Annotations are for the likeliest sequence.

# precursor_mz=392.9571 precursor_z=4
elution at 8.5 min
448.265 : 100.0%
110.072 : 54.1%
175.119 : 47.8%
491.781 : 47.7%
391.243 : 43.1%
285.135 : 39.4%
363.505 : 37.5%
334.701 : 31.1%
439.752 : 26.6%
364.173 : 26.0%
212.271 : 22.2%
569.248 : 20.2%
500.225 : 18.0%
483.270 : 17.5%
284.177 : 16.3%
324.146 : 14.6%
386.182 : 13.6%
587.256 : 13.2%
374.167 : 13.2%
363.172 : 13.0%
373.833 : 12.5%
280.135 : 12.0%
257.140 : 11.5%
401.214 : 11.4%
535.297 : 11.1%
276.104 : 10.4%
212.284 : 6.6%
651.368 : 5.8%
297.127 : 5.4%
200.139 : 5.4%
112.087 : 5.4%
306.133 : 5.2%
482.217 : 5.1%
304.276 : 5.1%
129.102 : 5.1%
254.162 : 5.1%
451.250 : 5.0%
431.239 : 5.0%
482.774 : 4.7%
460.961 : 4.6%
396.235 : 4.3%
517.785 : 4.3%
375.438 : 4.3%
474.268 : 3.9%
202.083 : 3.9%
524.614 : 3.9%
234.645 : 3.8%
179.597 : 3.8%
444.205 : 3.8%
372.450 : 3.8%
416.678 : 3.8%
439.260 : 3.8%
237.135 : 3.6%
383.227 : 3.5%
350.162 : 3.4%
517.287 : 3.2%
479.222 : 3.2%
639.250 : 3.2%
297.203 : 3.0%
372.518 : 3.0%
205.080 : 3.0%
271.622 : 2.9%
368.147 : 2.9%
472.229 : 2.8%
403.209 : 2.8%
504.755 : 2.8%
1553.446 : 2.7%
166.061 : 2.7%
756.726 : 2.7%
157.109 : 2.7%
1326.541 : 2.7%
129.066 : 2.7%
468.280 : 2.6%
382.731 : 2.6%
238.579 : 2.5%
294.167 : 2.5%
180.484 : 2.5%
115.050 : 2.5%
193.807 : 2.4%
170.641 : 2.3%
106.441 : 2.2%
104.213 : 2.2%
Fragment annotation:
  110.072 H immonium
  112.087 R-17 immonium
  157.109 y1-18
  175.119 y1
  202.083 internal-NS
  234.645 y3^2
  237.135 internal-VH
  257.140 a2
  284.177 y4^2
  285.135 b2
  294.167 internal-HR
  334.701 y5^2
  382.731 y6-17^2
  386.182 b3
  391.243 y6^2
  439.260 y7-18^2
  439.752 y7-17^2
  448.265 y7^2
  451.250 y3-17
  468.280 y3
  472.229 a4
  482.217 b4-18
  482.774 y8-18^2
  483.270 y8-17^2
  491.781 y8^2
  500.225 b4
  535.297 y9^2
  569.248 b5-18
  587.256 b5
  651.368 y5-17
Likeliest peptide: HFTNSSNLTVHRR [99%]
PTMs: none
Calculated monoisotopic mass: 1567.7968 Da
Explained intensity: 64%
Neutral mass: 1567.799 Da

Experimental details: The sample was taken from Homo sapiens. Conditions of this sample: strain: U2OS; material: cells; method: Q Exactive HF; fraction: F6. For digestion, trypsin was used. Fragmentation by HCD.